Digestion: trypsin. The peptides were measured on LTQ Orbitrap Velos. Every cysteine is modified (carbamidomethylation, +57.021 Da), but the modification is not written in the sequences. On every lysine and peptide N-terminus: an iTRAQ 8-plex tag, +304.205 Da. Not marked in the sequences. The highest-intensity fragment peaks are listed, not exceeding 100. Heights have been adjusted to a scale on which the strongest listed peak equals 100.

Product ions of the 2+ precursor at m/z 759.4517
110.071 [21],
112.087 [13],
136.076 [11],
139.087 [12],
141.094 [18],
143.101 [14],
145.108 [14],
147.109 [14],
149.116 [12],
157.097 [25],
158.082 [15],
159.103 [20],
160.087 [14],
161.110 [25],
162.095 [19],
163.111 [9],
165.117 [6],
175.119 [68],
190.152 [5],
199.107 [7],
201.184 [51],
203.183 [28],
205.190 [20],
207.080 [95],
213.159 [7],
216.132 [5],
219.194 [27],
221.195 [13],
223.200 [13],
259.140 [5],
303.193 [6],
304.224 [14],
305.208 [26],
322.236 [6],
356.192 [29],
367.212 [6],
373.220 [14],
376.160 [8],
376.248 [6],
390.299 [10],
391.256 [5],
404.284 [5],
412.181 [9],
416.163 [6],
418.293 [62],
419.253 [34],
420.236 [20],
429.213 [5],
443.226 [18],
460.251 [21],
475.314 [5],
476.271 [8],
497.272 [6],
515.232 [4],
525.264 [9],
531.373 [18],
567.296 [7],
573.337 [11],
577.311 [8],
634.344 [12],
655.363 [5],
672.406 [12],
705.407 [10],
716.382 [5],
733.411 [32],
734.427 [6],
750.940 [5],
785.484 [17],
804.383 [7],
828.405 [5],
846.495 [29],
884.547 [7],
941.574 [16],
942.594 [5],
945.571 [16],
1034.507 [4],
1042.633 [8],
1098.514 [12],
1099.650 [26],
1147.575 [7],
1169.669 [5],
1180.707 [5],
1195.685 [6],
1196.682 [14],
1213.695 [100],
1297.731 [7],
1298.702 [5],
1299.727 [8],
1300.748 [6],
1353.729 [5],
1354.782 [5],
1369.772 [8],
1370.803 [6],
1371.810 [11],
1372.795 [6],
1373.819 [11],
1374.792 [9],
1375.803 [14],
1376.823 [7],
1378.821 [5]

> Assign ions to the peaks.
175.119 → y1 +R
373.220 → y3 +PT
460.251 → y4 +S
573.337 → y5 +I
672.406 → y6 +V
785.484 → y7 +I
884.547 → y8 +V
941.574 → y9 +G
1042.633 → y10 +T
1099.650 → y11 +G
419.253 → b1 +N
476.271 → b2 +G
634.344 → b4 +TG
733.411 → b5 +V
846.495 → b6 +I
945.571 → b7 +V
259.140 → y2-NH3
356.192 → y3-NH3
443.226 → y4-NH3
716.382 → b5-NH3
391.256 → a1
750.940 → parent-NH3++
112.087 → Imm-R-NH3

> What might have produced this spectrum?
1. NGTGVIVISPTR | almost certain

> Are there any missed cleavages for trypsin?
No site was missed.

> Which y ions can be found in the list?
y1, y3, y4, y5, y6, y7, y8, y9, y10 and y11.